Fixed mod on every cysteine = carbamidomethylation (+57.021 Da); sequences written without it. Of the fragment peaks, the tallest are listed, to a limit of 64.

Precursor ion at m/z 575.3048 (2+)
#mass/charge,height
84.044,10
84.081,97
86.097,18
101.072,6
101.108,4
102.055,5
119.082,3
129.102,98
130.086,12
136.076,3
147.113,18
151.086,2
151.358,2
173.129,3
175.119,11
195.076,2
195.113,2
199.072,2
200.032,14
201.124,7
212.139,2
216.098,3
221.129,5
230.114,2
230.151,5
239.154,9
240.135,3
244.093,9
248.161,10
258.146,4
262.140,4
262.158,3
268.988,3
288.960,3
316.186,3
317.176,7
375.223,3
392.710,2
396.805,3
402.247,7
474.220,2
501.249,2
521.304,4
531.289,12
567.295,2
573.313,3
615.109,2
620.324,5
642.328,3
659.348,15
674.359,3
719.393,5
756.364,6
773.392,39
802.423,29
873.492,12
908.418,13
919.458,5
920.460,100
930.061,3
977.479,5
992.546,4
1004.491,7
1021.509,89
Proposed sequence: KTFNQENLR
Match confidence: 99%
Precursor mass error: +1.1 ppm
Intensity explained: 57%
Backbone bonds with an ion: 7 of 8
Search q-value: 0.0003
Peak annotations:
m/z 84.044: immonium E-H2O
m/z 84.081: immonium K-NH3
m/z 86.097: immonium L/I
m/z 101.072: immonium Q
m/z 101.108: a1
m/z 102.055: immonium E
m/z 175.119: y1
m/z 212.139: b2-H2O
m/z 216.098: int. EN-CO
m/z 230.151: b2
m/z 244.093: int. EN
m/z 402.247: y3
m/z 531.289: y4
m/z 642.328: y5-NH3
m/z 659.348: y5
m/z 756.364: y6-NH3
m/z 773.392: y6
m/z 920.460: y7
m/z 1004.491: y8-NH3
m/z 1021.509: y8

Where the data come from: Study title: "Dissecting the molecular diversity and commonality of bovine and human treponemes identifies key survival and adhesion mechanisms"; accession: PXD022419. Experimental condition: organism: Treponema phagedenis; material: cell pellet. Proteins were proteolysed with trypsin. MS/MS acquired on Q Exactive.